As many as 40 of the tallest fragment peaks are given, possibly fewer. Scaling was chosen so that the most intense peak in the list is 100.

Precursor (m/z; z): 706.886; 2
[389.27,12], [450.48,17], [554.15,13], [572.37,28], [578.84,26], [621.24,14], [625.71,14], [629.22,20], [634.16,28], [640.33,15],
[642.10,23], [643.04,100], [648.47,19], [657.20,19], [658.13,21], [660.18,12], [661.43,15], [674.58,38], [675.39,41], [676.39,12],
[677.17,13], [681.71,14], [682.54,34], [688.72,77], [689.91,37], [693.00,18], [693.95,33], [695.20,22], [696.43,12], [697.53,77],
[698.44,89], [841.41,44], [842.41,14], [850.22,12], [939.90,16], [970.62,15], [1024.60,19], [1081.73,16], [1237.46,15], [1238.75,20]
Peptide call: KWQEPNLQNKK, very strong, 99%
Elemental formula: C63H101N19O18
Calculated monoisotopic mass: 1411.7572 Da
Source protein: Large ribosomal subunit protein bL28c (CHLRE_06g265800v5, A8HWS8)
Protein positions: 59-69
Peak assignments: {"y3": 389.27, "y7": 841.41, "y8": 970.62, "y10^2": 643.04, "b4": 572.37, "b8": 1024.60, "b4-H2O": 554.15, "a10": 1238.75, "b10^2 or y10-H2O^2": 634.16, "precursor-H2O^2": 697.53, "y7 iso1": 842.41}

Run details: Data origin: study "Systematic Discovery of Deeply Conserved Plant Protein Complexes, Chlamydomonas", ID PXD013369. Sample organism: Chlamydomonas reinhardtii. Sample conditions: run type: fraction series; strain: UTEX 2337 (cell wall-less); material: whole cells; extract: nuclear extract (CelLytic PN kit); method: size exclusion fractionation (BioSep-SEC-s4000), Orbitrap Fusion; fraction: 14. Digestion of the proteins employed trypsin. Low-resolution MS/MS; allow 0.5 m/z on fragment masses.